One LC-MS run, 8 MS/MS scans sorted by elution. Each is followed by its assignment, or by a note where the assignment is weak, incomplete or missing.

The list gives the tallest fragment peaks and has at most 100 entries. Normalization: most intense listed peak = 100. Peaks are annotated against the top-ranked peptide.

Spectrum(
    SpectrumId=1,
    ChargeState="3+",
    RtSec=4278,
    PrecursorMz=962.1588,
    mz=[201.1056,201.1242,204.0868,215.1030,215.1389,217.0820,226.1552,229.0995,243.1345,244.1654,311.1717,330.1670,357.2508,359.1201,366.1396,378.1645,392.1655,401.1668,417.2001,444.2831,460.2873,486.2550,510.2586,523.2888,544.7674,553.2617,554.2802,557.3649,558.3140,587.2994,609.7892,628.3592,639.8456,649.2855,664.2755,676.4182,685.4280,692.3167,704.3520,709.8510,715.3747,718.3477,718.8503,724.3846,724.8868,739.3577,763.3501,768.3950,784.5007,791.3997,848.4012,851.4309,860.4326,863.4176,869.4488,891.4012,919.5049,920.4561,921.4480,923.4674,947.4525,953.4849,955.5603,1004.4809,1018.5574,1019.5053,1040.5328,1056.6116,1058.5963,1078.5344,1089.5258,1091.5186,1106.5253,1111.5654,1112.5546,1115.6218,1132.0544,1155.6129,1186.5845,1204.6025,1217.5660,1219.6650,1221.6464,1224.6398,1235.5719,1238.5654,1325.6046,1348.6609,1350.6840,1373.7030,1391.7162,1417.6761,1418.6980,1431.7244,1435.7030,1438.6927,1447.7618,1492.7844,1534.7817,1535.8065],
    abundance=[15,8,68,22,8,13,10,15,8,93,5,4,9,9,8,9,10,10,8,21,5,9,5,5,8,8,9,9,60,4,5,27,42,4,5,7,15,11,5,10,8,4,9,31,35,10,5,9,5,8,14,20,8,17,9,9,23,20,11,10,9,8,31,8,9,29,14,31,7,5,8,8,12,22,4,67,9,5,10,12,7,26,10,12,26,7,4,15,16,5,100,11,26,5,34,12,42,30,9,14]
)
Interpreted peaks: 244.17 (y2 +PK), 357.25 (y3 +I), 444.28 (y4 +S), 557.36 (y5 +I), 685.43 (y6 +Q), 784.50 (y7 +V), 955.56 (y9 +GN), 1056.61 (y10 +T), 1219.67 (y11 +Y), 1350.68 (y12 +M), 1447.76 (y13 +P), 724.38 (y13++), 1534.78 (y14 +S), 486.26 (b4), 587.30 (b5 +T), 863.42 (b7 +FE), 1019.51 (b9 +GV), 510.26 (b9++), 1106.53 (b10 +S), 1235.57 (b11 +E), 1348.66 (b12 +L), 1435.70 (b13 +S), 718.35 (b13++), 226.16 (y2-H2O), 715.37 (y13-H2O++), 923.47 (y17-H2O++), 1089.53 (b10-NH3), 544.77 (b10-H2O++), 1217.57 (b11-H2O), 609.79 (b11-NH3++), 1417.68 (b13-H2O), 709.85 (b13-NH3++), 1078.53 (a10), 330.17 (int SEL), 378.16 (int TFE), 392.17 (int PMY), 417.20 (int SELS), 664.28 (int PMYTGN), 718.85 (b13++ isotope), 724.89 (y13++ isotope)
Putative IDs:
  KLEDTFEGVSELSPMYTGNVQISIPK isolated at M+2: very high
Residues the ladder does not order: K1-D4, F6-E7, G8-V9, G18-N19, P25-K26

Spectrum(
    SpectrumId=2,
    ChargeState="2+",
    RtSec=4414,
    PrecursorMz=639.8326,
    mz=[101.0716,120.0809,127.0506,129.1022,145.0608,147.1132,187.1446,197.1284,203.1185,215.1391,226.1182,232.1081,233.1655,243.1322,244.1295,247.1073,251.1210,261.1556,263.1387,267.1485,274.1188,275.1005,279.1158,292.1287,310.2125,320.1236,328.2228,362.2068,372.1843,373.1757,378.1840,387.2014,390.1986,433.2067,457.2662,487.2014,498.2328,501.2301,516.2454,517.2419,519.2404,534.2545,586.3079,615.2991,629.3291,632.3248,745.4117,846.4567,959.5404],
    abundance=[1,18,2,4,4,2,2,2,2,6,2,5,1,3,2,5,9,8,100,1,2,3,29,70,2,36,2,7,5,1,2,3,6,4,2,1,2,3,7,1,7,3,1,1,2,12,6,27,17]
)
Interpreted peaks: 147.11 (y1 +K), 261.16 (y2 +N), 390.20 (y3 +E), 519.24 (y4 +E), 632.32 (y5 +L), 745.41 (y6 +I), 846.46 (y7 +T), 959.54 (y8 +I), 320.12 (b2 +(+57.02)-DF), 433.21 (b3 +I), 534.25 (b4 +T), 129.10 (y1-H2O), 244.13 (y2-NH3), 372.18 (y3-H2O), 373.18 (y3-NH3), 501.23 (y4-H2O), 615.30 (y5-NH3), 516.25 (b4-H2O), 629.33 (b5-H2O), 145.06 (a1), 292.13 (a2), 187.14 (int IT-CO), 197.13 (int IT-H2O), 215.14 (int IT), 243.13 (int LE), 310.21 (int ITI-H2O), 328.22 (int ITI), 362.21 (int FIT), 457.27 (int TILE), 120.08 (imm(F))
Putative IDs:
  (+57.02)-DFITILEENK: moderate

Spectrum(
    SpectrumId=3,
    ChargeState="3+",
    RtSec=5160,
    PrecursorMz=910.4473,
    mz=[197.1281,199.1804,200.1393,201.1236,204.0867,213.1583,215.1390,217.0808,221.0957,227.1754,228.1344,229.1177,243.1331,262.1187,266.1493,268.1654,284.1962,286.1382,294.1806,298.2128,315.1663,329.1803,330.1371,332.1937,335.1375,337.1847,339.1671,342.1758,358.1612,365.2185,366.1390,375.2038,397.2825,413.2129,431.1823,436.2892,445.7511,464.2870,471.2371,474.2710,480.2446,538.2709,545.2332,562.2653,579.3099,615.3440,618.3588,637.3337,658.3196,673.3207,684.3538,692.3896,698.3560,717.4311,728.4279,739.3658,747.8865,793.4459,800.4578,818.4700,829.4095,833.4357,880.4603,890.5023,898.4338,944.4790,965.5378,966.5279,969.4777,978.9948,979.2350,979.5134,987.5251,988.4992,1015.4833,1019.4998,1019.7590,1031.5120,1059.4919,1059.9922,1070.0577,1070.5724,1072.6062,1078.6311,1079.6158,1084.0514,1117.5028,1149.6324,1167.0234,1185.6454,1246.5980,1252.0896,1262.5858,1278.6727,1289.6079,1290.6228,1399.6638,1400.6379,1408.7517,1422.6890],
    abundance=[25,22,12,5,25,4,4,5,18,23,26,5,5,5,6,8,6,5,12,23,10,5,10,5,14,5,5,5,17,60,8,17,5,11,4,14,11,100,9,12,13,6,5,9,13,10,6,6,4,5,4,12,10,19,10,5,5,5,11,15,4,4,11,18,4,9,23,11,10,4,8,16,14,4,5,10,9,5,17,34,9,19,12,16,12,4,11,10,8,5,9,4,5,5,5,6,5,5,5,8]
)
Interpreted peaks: 1262.59 (y10), 1399.66 (y11 +H), 1059.99 (y18++), 1117.50 (y19++ +D), 1167.02 (y20++ +V), 1252.09 (y22++ +AV), 227.18 (b2 +IL), 298.21 (b3 +A), 397.28 (b4 +V), 199.18 (a2)
Putative IDs:
  ILAVVDPN(+0.98)STGYVHFDAFLDFMTR: moderate

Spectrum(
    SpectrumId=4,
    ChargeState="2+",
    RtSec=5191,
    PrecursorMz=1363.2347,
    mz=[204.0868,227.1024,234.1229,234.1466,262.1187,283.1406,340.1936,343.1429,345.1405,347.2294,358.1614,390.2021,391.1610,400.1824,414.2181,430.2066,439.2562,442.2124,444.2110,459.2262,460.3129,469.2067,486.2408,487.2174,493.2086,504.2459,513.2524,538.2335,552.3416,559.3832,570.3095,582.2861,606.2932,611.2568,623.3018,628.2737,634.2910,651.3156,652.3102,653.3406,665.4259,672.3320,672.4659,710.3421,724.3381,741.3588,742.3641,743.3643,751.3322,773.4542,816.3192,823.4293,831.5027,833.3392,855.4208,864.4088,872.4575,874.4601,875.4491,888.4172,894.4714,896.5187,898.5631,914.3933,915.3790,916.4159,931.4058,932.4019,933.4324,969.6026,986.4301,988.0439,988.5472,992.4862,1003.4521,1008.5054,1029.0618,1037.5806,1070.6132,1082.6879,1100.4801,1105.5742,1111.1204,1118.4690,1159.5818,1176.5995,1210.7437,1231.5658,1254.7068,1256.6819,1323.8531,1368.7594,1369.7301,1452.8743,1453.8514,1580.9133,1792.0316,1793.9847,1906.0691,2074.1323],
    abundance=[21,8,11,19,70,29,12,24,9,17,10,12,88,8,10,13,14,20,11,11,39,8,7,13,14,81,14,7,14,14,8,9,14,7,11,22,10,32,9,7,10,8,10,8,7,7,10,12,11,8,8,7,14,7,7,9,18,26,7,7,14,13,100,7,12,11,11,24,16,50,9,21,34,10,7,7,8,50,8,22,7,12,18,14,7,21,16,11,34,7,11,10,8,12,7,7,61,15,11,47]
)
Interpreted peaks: 234.15 (y2 +SK), 347.23 (y3 +I), 460.31 (y4 +L), 559.38 (y5 +V), 672.47 (y6 +L), 898.56 (y8 +PE), 969.60 (y9 +A), 1082.69 (y10 +L), 1210.74 (y11 +Q), 1452.87 (y13 +EL), 1580.91 (y14 +Q), 1792.03 (y16 +PN), 896.52 (y16++), 1906.07 (y17 +N), 2074.13 (y19 +PA), 1037.58 (y19++), 1111.12 (y20++ +F), 262.12 (b2 +NF), 391.16 (b3 +E), 504.25 (b4 +L), 651.32 (b5 +F), 1029.06 (y19-NH3++), 486.24 (b4-H2O), 487.22 (b4-NH3), 634.29 (b5-NH3), 916.42 (b8-NH3), 234.12 (a2), 227.10 (int PE), 283.14 (int PAN), 390.20 (int FEL), 430.21 (int FPAN), 439.26 (int PELV), 469.21 (int PNQE), 552.34 (int PELVL), 582.29 (int PNQEL), 665.43 (int PELVLI)
Putative IDs:
  NFELFPANPNQELQLAPELVLISK isolated at M+1: very high
Residues the ladder does not order: N1-F2, P6-A7, P9-N10, E12-L13, P17-E18, S23-K24

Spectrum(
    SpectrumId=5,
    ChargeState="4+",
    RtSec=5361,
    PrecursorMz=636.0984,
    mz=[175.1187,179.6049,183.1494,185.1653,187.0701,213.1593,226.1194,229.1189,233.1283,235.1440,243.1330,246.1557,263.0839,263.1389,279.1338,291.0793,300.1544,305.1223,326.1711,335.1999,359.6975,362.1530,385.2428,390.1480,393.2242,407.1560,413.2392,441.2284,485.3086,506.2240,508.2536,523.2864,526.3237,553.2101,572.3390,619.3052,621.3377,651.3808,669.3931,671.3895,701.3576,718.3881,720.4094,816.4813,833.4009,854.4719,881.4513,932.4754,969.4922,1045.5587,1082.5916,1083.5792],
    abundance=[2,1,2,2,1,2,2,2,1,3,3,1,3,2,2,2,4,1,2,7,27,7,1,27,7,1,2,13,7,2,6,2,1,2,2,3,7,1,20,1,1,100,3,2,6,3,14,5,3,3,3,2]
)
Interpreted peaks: 485.31 (y4), 572.34 (y5 +S), 669.39 (y6 +P), 335.20 (y6++), 854.47 (y8 +GQ), 969.49 (y9 +D), 1082.59 (y10 +L), 213.16 (b2 +IV), 619.31 (b5 +DQY), 718.39 (b6 +V), 833.40 (b7 +D), 932.48 (b8 +V), 1045.56 (b9 +I), 651.38 (y6-H2O), 701.36 (b6-NH3), 185.17 (a2), 187.07 (int EG), 226.12 (int QP), 229.12 (int LD), 235.14 (int YV-CO), 243.13 (int LE), 263.14 (int YV), 300.15 (int LEG), 407.16 (int DQY), 413.24 (int ILEG), 506.22 (int VDQY), 523.29 (int PSPQI)
Putative IDs:
  IVDQYVDVILEGILDGQPSPQIK isolated at M+2: very high
Residues the ladder does not order: I1-V2, D3-Y5, L10-I13, G16-Q17, P20-K23

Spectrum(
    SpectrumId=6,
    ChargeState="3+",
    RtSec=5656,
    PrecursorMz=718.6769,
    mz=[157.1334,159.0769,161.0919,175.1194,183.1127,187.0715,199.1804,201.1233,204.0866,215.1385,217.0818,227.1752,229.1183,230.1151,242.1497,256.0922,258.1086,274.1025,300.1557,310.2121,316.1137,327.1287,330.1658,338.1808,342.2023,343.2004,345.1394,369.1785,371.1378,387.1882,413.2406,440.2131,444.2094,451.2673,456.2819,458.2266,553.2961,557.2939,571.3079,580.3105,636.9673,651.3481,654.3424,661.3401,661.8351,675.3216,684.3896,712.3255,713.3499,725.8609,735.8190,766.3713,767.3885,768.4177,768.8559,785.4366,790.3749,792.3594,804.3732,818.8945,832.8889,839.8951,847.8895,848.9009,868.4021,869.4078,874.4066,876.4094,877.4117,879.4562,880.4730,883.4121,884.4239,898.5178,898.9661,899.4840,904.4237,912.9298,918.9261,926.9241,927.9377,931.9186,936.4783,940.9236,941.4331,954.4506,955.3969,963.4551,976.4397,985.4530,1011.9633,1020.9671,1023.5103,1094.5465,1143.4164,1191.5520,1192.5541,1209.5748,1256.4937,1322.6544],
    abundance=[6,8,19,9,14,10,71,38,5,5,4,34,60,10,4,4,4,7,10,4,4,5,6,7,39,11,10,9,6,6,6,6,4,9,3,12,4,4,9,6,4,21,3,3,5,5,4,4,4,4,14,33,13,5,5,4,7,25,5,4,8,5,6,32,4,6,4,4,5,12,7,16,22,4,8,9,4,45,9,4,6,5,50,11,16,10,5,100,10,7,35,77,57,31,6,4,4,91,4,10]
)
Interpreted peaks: 161.09 (y2 +AA), 1143.42 (y11), 1256.49 (y12 +L), 229.12 (b2 +ID), 330.17 (b3 +T), 387.19 (b4 +G), 458.23 (b5 +A), 571.31 (b6 +L), 684.39 (b7 +I), 785.44 (b8 +T), 898.52 (b9 +L), 369.18 (b4-H2O), 440.21 (b5-H2O), 553.30 (b6-H2O), 201.12 (a2)
Putative IDs:
  IDTGALITLLTAAQEEEGEAA, carrying a calcium ion in place of two protons (+37.947 Da) at an undetermined site: low

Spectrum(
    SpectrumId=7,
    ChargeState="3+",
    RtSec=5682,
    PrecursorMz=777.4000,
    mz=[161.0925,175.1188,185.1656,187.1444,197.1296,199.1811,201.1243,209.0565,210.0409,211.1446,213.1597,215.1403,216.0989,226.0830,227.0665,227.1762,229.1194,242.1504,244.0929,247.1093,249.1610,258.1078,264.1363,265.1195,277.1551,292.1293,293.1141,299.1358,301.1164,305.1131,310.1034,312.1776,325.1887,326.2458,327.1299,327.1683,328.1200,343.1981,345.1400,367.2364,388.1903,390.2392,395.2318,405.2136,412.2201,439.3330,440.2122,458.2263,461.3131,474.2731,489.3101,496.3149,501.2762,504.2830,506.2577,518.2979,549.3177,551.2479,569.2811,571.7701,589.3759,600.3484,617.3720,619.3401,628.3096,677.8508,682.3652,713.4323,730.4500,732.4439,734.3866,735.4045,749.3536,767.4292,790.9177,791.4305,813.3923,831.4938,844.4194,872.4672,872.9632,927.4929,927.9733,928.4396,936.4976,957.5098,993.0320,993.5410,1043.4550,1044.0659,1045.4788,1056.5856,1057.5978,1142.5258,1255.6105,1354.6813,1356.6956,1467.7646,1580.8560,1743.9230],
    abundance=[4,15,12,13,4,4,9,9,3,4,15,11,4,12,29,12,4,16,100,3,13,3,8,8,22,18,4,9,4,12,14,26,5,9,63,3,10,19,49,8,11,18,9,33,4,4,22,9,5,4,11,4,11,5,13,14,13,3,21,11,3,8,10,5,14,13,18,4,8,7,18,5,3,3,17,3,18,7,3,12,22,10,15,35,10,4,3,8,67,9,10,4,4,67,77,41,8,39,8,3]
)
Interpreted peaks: 175.12 (y1 +R), 312.18 (y2 +H), 569.28 (y4 +QE), 682.37 (y5 +L), 813.39 (y6 +M), 928.44 (y7 +D), 1043.46 (y8 +D), 1142.53 (y9 +V), 571.77 (y9++), 1255.61 (y10 +L), 628.31 (y10++), 1354.68 (y11 +V), 677.85 (y11++), 1467.76 (y12 +L), 734.39 (y12++), 1580.86 (y13 +I), 790.92 (y13++), 1743.92 (y14 +Y), 872.47 (y14++), 936.50 (y15++ +Q), 993.03 (y16++ +L), 244.09 (b2 +DQ), 345.14 (b3 +T), 458.23 (b4 +L), 749.35 (b6 +QY), 927.49 (y15-H2O++), 927.97 (y15-NH3++), 226.08 (b2-H2O), 227.07 (b2-NH3), 327.13 (b3-H2O), 328.12 (b3-NH3), 440.21 (b4-H2O), 844.42 (b7-H2O), 957.51 (b8-H2O), 1056.59 (b9-H2O), 216.10 (a2), 185.17 (int LV-CO), 187.14 (int TL-CO), 197.13 (int TL-H2O), 199.18 (int IL-CO), 213.16 (int LV), 215.14 (int TL), 227.18 (int IL), 242.15 (int LQ), 249.16 (int YI-CO), 258.11 (int QE), 264.14 (int QY-CO), 277.16 (int YI), 292.13 (int QY), 325.19 (int QTL-H2O), 326.25 (int ILV), 343.20 (int QTL), 390.24 (int YIL), 405.21 (int LQY), 489.31 (int YILV), 518.30 (int LQYI), 872.96 (y14++ isotope), 993.54 (y16++ isotope), 1057.60 (b9-H2O isotope)
Putative IDs:
  DQTLQYILVLVDDMLQEHR isolated at M+1: very high
Residues the ladder does not order: D1-Q2, Q16-E17

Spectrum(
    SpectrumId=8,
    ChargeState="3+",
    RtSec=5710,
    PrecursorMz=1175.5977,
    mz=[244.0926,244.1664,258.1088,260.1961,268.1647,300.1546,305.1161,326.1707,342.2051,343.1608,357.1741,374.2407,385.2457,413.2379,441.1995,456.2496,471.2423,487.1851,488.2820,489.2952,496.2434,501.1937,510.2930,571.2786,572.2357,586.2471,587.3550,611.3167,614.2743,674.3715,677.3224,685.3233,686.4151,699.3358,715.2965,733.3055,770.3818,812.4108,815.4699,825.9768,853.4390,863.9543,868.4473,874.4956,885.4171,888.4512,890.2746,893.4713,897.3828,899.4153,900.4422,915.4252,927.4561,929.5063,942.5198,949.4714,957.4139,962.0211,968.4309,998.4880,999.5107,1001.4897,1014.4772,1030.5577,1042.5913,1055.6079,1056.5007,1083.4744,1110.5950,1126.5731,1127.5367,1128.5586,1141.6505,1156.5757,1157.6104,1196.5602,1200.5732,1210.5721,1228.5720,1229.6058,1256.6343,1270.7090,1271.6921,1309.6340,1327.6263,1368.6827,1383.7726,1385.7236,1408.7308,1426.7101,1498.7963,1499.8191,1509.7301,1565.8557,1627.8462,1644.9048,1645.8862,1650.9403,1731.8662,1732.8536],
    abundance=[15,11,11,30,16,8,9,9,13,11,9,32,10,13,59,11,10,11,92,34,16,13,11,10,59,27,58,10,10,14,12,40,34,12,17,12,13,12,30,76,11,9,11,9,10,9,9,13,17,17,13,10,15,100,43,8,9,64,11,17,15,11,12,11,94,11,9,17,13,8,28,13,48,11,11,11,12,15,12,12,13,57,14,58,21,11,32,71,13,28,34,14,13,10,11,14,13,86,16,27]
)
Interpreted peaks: 260.20 (y2 +IK), 374.24 (y3 +N), 488.28 (y4 +N), 587.36 (y5 +V), 686.42 (y6 +V), 815.47 (y7 +E), 929.51 (y8 +N), 1042.59 (y9 +L), 1141.65 (y10 +V), 1270.71 (y11 +E), 1385.72 (y12 +D), 1498.80 (y13 +L), 342.21 (b3 +LLD), 413.24 (b4 +A), 510.29 (b5 +P), 770.38 (b7 +ME), 899.42 (b8 +E), 998.49 (b9 +V), 1127.54 (b10 +E), 1228.57 (b11 +T), 1327.63 (b12 +V), 1426.71 (b13 +V), 456.25 (y8-H2O++), 1368.68 (y12-NH3), 1210.57 (b11-H2O), 1309.63 (b12-H2O), 1408.73 (b13-H2O), 385.25 (a4), 244.09 (int DQ), 258.11 (int QE), 300.15 (int LDA), 343.16 (int VDQ), 357.17 (int QLD), 487.19 (int PMEE), 501.19 (int DQEQ), 715.30 (int PMEEVE)
Putative IDs:
  LLDAPMEEVETVVVDQEQLDEVLNEVVNNIK isolated at M+1: high
Residues the ladder does not order: L1-D3, M6-E7, V14-Q18, I30-K31

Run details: The sample is from Psylliodes chrysocephalus. Sample details: material: whole body, adult females (pool of 4). Enzyme used for proteolysis: trypsin. Spectra were acquired by HCD fragmentation; the instrument was Q Exactive.